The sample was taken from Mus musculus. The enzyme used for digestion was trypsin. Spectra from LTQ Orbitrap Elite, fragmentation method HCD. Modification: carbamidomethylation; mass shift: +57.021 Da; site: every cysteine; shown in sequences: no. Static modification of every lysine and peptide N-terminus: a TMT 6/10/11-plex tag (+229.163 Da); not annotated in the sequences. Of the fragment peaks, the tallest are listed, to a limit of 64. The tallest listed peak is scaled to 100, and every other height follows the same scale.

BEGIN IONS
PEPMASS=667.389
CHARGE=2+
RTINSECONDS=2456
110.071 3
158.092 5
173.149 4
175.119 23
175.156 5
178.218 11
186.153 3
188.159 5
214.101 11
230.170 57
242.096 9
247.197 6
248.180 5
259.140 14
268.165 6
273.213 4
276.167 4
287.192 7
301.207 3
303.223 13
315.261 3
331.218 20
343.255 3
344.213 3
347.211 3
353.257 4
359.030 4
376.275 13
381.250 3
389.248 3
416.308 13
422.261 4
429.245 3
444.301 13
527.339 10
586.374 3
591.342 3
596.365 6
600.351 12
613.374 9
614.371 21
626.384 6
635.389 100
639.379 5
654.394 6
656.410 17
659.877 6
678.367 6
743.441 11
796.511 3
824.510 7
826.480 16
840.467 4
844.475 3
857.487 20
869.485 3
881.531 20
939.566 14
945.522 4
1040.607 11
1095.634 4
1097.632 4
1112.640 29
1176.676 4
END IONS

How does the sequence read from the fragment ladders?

The precursor, m/z 667.389 with charge state 2+, has neutral mass 1332.763 Da.

Beginning at water plus a proton (19.018), read the y ions from the C-terminus:
y1 175.119: +156.101 = R
y2 276.167: +101.048 = T
y3 389.248: +113.081 = L/I
y 656.410: +267.162 = unidentified residues
y 743.441: +87.031 = S
How far from the last y ion to MH+? 590.33 = unidentified residues

The b ladder begins at 1.007 (a proton) and is read from the N-terminus:
b1 331.218: +330.211 = T with the terminal +229.16
b2 444.301: +113.083 = L/I
b3 591.342: +147.041 = M(+15.99)
b4 678.367: +87.025 = S
b 945.522: +267.155 = unidentified residues
Subtracting water and the last b ion from MH+: 370.24 = unidentified residues

What the steps support is TLM(+15.99)S(267.155 Da)LTR; they leave the rest open. L stands for leucine or isoleucine, which have the same mass.

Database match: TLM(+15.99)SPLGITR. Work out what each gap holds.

PLG accounts for the 267.155 gap (calc. 267.158).
Calculated mass 1332.764 Da; observed 1332.763 Da.

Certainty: confident
Marked peaks: 635.389 (p-CH4SO²⁺), 230.170 (cleaved tag), 175.119 (y1), 614.371 (b4-CH4SO), 331.218 (b1), 881.531 (b7-CH4SO), 656.410 (y6), 826.480 (y8-CH4SO), 939.566 (y9-CH4SO), 259.140 (y2-NH3), 303.223 (a1), 444.301 (b2), 416.308 (a2), 1040.607 (b8-H2O), 743.441 (y7), 527.339 (b3-CH4SO), 824.510 (b6-CH4SO), 678.367 (b4), 268.165 (PLG internal), 158.092 (y1-NH3), 639.379 (y6-NH3), 945.522 (b7), 276.167 (y2), 389.248 (y3), 429.245 (y4-NH3), 591.342 (b3), 381.250 (PLGI internal)